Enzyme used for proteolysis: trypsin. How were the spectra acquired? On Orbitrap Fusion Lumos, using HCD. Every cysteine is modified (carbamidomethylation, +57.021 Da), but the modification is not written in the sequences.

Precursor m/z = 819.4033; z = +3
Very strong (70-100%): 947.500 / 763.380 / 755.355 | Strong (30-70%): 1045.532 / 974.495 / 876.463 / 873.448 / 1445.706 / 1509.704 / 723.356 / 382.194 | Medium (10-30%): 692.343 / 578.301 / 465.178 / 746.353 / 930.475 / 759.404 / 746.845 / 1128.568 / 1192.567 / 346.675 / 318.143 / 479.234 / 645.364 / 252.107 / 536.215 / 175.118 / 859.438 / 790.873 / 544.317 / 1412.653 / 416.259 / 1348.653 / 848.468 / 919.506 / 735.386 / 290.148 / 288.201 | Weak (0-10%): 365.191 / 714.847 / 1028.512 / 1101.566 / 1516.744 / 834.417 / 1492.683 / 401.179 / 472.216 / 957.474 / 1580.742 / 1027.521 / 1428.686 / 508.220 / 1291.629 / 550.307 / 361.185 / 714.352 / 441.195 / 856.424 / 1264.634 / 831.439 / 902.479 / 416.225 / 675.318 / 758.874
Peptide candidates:
* HNINVNAIAPGYM[+15.9949]ATNNTQQLR (confidence 0.99)
Mods: oxidation on M13
Molecular formula: C103H166N34O34S
Calculated mass: 2455.2026 Da
Explained intensity: 93%
Backbone bonds with an ion: 20 of 21
Precursor neutral mass: 2455.188 Da
Order not shown by the fragments: H1-N2
Assigned peaks: b9 (947.500), b7 (763.380), y13++ (755.355), y9 (1045.532), y8 (974.495), b8 (876.463), y7 (873.448), y13-CH4SO (1445.706), y13 (1509.704), y13-CH4SO++ (723.356), b7++ (382.194), b6 (692.343), b5 (578.301), internal PGYM[+15.9949] (465.178), b7-NH3 (746.353), b9-NH3 (930.475), y6 (759.404), y13-NH3++ (746.845), y10-CH4SO (1128.568), y10 (1192.567), b6++ (346.675), internal PGY (318.143), b4 (479.234), y5 (645.364), b2 (252.107), internal PGYM[+15.9949]A (536.215), y1 (175.118), b8-NH3 (859.438), y14++ (790.873), y4 (544.317), y12 (1412.653), y3 (416.259), y12-CH4SO (1348.653), a8 (848.468), a9 (919.506), a7 (735.386), y2 (288.201), b3 (365.191), y9-NH3 (1028.512), b11 (1101.566), y14-CH4SO (1516.744), y13-NH3 (1492.683), y8-NH3 (957.474), y14 (1580.742), b10-NH3 (1027.521), y11-CH4SO (1291.629), a5 (550.307), y7-NH3 (856.424), b12 (1264.634), b6-NH3 (675.318), y14-CH4SO++ (758.874)